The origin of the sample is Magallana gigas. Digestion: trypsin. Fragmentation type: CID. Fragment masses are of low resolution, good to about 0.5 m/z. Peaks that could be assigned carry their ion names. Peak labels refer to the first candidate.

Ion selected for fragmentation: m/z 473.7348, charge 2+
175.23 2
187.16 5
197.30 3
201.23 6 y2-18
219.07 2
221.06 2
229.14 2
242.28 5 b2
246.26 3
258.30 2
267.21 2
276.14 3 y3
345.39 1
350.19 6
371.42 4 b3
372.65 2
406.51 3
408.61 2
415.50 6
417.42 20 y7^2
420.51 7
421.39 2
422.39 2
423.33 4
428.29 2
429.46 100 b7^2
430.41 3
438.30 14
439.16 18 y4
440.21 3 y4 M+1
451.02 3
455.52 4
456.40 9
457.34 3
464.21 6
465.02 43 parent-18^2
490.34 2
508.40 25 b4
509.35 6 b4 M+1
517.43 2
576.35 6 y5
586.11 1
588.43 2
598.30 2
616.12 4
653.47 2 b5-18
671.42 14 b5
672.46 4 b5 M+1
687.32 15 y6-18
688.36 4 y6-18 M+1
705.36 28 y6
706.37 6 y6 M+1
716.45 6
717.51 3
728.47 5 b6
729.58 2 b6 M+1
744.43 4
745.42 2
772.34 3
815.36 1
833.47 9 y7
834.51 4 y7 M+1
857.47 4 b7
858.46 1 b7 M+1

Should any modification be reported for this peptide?
No modification to report.

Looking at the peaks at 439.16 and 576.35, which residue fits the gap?
The gap equals 137.19 and corresponds to histidine (H), which has a residue mass of 137.06.

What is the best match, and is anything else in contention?
IKEHYGEA (confidence 99%)

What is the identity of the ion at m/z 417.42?
m/z 417.42 is due to y7^2, that is, the last 7 residues (KEHYGEA), charge 2+.

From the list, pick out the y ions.
y3, y4, y5, y6 and y7.

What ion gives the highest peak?
m/z 429.46 = b7^2; the first 7 residues (IKEHYGE), charge 2+.